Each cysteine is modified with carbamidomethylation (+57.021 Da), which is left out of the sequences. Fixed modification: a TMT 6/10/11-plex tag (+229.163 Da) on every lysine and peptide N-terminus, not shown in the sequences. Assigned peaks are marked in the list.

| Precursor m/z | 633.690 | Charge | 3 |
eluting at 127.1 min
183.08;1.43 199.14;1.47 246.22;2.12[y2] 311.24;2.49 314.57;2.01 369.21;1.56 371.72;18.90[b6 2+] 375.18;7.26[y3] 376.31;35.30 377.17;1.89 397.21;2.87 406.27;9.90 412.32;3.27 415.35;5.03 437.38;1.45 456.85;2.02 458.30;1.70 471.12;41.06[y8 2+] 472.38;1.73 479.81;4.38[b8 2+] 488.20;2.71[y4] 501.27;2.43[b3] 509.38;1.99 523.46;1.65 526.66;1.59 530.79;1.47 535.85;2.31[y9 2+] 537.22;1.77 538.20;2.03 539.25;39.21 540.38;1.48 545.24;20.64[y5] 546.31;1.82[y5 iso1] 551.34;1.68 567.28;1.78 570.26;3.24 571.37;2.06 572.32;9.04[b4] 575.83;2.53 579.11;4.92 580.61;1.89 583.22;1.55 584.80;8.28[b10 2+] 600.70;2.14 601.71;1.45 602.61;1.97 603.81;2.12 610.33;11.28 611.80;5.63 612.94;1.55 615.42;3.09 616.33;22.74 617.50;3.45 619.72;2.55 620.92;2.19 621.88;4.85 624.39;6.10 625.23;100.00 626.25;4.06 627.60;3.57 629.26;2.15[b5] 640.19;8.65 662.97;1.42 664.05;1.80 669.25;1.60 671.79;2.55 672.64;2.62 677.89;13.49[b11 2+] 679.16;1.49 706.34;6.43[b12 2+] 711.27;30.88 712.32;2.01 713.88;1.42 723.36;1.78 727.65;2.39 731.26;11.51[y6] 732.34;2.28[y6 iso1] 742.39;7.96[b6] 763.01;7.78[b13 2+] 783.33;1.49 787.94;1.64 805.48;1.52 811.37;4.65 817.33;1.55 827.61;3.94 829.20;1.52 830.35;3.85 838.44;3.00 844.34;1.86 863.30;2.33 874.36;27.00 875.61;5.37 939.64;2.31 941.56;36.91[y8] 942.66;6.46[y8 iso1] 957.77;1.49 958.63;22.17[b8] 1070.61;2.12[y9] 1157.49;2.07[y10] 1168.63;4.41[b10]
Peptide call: ATVAGLSEPLWGIEAR, probability 0.99
Molecular formula: C83[13C]4H140N21[15N]O25
Intensity explained: 36%
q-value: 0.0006
Protein: Beta-alanine synthase (PAPYR_7641, A0ABQ8UCJ0)
Residues: 261-276
Precursor neutral mass: 1898.048 Da
Residues whose order the peaks leave open: A1-V3, P9-L10, A15-R16

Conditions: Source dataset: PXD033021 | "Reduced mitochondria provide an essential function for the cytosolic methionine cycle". The sample was sourced from Paratrimastix pyriformis. Experimental condition: material: cells; tmt channels: differential centrifugation subcellular fractions (LOPIT). The protease used was trypsin. Mass spectrometer: Orbitrap Fusion. Fragmentation method: CID. Low-resolution MS/MS; allow 0.5 m/z on fragment masses.